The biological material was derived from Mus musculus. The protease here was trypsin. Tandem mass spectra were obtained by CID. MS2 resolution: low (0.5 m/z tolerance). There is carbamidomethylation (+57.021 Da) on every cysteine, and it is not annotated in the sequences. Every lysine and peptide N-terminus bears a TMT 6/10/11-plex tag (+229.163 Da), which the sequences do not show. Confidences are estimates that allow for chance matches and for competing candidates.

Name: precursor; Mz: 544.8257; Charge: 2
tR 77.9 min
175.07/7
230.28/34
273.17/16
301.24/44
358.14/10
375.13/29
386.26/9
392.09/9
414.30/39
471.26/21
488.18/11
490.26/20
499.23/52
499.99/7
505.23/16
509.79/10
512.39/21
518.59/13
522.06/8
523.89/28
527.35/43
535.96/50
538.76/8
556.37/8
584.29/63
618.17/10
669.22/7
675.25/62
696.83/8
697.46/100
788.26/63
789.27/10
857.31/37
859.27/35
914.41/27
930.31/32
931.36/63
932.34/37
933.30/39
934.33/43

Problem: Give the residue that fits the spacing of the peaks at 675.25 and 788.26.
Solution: Gap of 113.01 observed, consistent with residue mass 113.08 for leucine or isoleucine (L/I).

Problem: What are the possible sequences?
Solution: ALGLLCGR
Probability: 99%

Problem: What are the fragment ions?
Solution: 175.07 y1, 273.17 a1, 301.24 b1, 375.13 y3-17, 386.26 a2, 392.09 y3, 414.30 b2, 471.26 b3, 488.18 y4-17, 505.23 y4, 535.96 prec-18^2+, 556.37 a4, 584.29 b4, 618.17 y5, 675.25 y6, 697.46 b5, 788.26 y7, 789.27 y7 13C, 857.31 b6, 914.41 b7

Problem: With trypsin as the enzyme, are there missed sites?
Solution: The peptide contains none.

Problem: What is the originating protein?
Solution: NPC intracellular cholesterol transporter 1 (Npc1, O35604), residues 172 to 179.

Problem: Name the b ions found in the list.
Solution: b1, b2, b3, b4, b5, b6 and b7.